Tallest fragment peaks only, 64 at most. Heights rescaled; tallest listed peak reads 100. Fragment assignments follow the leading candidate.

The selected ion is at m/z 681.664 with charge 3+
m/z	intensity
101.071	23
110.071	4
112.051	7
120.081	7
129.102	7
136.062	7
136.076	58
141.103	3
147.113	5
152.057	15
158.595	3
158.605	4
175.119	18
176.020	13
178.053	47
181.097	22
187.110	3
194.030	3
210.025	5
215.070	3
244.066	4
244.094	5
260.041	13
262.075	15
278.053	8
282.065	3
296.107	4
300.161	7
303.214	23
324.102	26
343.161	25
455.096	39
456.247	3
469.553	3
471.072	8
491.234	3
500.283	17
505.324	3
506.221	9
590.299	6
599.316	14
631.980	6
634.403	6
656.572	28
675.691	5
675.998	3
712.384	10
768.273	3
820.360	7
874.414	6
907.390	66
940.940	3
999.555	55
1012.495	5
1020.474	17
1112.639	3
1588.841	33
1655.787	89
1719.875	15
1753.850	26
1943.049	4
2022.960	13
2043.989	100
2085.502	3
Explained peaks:
* 175.119 = y1
* 303.214 = y2
* 999.555 = y9
* 500.283 = y9++
* 1112.639 = y10
* 1588.841 = y14
* 1719.875 = y15
* 324.102 = b2
* 768.273 = b6
* 296.107 = a2
* 101.071 = imm(Q)
* 136.076 = imm(Y)
Leading candidate: YC[+57.0215]MAQNYLPAIKDGDKR
Estimated confidence: 0.99
Mods: carbamidomethylation on C2 | Elemental formula: C88H139N25O27S2 | Calculated monoisotopic mass: 2041.9714 Da | Bond coverage: 7 of 16 | Observed mass: 2041.970 Da | Order not shown by the fragments: Y1-C2, A4-N6, P9-D15

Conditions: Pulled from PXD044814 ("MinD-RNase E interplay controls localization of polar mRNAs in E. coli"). The biological source of the sample is Escherichia coli. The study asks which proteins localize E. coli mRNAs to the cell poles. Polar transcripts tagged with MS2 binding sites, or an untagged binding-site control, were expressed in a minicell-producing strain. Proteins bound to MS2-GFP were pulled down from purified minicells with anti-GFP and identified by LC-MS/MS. Experimental condition: strain: chi1488 (minicell-producing); material: minicells (cell poles); extract: anti-GFP pull-down of MS2-GFP-bound RNA, on-bead tryptic digest. Enzyme used for proteolysis: trypsin. MS used: Q Exactive Plus. Note that fragments of known charge are reported as if singly charged.